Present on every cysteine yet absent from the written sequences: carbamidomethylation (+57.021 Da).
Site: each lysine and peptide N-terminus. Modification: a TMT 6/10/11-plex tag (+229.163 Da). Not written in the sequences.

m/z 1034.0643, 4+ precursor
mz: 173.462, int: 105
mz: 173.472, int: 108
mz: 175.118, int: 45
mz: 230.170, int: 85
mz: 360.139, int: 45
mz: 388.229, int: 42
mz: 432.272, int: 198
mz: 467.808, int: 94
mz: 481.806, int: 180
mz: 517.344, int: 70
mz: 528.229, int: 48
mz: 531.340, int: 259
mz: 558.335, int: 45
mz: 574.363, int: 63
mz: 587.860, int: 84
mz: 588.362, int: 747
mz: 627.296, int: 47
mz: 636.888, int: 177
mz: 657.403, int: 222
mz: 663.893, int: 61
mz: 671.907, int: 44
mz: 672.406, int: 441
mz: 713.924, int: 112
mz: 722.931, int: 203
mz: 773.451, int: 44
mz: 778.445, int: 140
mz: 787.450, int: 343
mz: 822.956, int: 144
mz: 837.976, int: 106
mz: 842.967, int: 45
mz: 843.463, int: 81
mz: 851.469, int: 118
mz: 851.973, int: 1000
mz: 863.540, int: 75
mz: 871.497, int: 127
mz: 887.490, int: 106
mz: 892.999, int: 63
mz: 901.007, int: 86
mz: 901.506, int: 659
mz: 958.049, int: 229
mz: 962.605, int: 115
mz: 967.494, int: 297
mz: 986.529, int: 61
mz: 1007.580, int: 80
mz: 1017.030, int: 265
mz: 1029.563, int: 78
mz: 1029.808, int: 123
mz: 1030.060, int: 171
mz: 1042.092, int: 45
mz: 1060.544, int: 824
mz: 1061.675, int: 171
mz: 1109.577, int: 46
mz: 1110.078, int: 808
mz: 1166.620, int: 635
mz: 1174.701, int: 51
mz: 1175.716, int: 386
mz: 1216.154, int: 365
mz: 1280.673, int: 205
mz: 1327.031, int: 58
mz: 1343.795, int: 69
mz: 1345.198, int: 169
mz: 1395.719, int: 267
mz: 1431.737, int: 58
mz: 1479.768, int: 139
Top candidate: KFEVVNPATEEVIVSVCEATEKDVDVAVAAAR
Certainty: 99%
Runners-up: none found
Modifications: only the fixed ones
Elemental formula: C173[13C]12H305N42[15N]3O58S
Precursor mass error: -1.3 ppm
Share of listed intensity explained: 88%
Bond coverage: 22 of 31
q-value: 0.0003
Source protein: aldehyde dehydrogenase (NAD(+)) (CTHT_0006570, G0RYG1)
Position in protein: 129-160
Measured neutral mass: 4132.228 Da
Peak labels: 175.118 [y1 +R], 388.229 [y4 +AAA], 558.335 [y6 +AV], 657.403 [y7 +V], 871.497 [y9 +VD], 986.529 [y10 +D], 822.956 [y14++], 967.494 [y16++ +CE], 1017.030 [y17++ +V], 1060.544 [y18++ +S], 1110.078 [y19++ +V], 1166.620 [y20++ +I], 1216.154 [y21++ +V], 1345.198 [y23++ +EE], 1479.768 [y26++ +PAT], 863.540 [b3 +KFE], 432.272 [b3++], 962.605 [b4 +V], 481.806 [b4++], 1061.675 [b5 +V], 531.340 [b5++], 1175.716 [b6 +N], 588.362 [b6++], 636.888 [b7++ +P], 1343.795 [b8 +A], 672.406 [b8++], 722.931 [b9++ +T], 787.450 [b10++ +E], 851.973 [b11++ +E], 901.506 [b12++ +V], 958.049 [b13++ +I], 1007.580 [b14++ +V], 1395.719 [b21++], 663.893 [b8-NH3++], 713.924 [b9-H2O++], 778.445 [b10-H2O++], 842.967 [b11-H2O++], 843.463 [b11-NH3++], 892.999 [b12-NH3++], 1042.092 [b15-H2O++], 1029.563 [p-H2O++++], 1029.808 [p-NH3++++], 360.139 [internal-TEE], 528.229 [internal-PATEE], 627.296 [internal-PATEEV], 230.170 [whole tag], 1030.060 [p-NH3++++ isotope]

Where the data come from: The sample was sourced from Thermochaetoides thermophila. Recorded for this sample: strain: CGMCC 3.17990; material: mycelium; medium: CCM medium; time: 3 days growth; temperature: 30, 50 and 55 °C mixed in one TMT set; fraction: 18. Digestion of the proteins employed trypsin. Note that the data were acquired on Q Exactive Plus with HCD fragmentation.